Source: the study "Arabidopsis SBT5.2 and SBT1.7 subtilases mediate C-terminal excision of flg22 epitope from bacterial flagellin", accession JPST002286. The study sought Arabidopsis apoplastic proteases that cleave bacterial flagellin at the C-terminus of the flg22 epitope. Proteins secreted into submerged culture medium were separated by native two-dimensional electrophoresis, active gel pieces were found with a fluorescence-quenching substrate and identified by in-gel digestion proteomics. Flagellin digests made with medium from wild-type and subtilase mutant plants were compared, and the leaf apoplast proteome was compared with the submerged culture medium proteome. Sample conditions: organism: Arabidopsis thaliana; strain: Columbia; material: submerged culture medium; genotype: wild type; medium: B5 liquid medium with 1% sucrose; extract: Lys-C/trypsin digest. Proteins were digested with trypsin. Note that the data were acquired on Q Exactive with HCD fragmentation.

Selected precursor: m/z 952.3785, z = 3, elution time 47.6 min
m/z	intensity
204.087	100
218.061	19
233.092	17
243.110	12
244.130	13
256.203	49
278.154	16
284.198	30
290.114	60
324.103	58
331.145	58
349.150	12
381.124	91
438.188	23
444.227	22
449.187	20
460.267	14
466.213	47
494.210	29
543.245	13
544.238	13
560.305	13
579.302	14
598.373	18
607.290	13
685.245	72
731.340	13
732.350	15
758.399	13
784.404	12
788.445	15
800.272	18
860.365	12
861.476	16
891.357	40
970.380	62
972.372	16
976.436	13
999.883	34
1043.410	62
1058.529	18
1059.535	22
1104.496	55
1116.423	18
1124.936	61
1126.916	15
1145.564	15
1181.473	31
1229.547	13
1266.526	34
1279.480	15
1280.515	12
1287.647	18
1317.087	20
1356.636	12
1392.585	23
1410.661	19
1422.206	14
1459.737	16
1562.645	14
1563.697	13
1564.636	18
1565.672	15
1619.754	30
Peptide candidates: {"YC[Carbamidomethyl]GLLYSGC[Carbamidomethyl]PGERPC[Carbamidomethyl]DGLDSC[Carbamidomethyl]C[Carbamidomethyl]MK": 0.90}
Chemical formula: C115H179N33O40S6
Monoisotopic mass: 2854.1311 Da
Intensity explained: 49%
Cleavages seen: 12 of 23
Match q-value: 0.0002
Order not shown by the fragments: Y1-C2, G8-C9, P10-D16, G17-L18, S20-C21, M23-K24
Ion assignments: [(278.154, "y(2)"), (284.198, "int. GLL"), (324.103, "b(2)"), (331.145, "int. C[Carbamidomethyl]GL"), (381.124, "b(3)"), (438.188, "y(3)"), (444.227, "int. C[Carbamidomethyl]GLL"), (466.213, "a(4)"), (494.210, "b(4)"), (607.290, "b(5)"), (685.245, "y(5)"), (800.272, "y(6)"), (891.357, "y(15)²⁺"), (970.380, "y(8)"), (999.883, "y(17)²⁺"), (1043.410, "y(18)²⁺"), (1116.423, "y(19)-NH3²⁺"), (1124.936, "y(19)²⁺"), (1181.473, "y(20)²⁺"), (1266.526, "y(22)²⁺"), (1280.515, "b(22)-H2O²⁺")]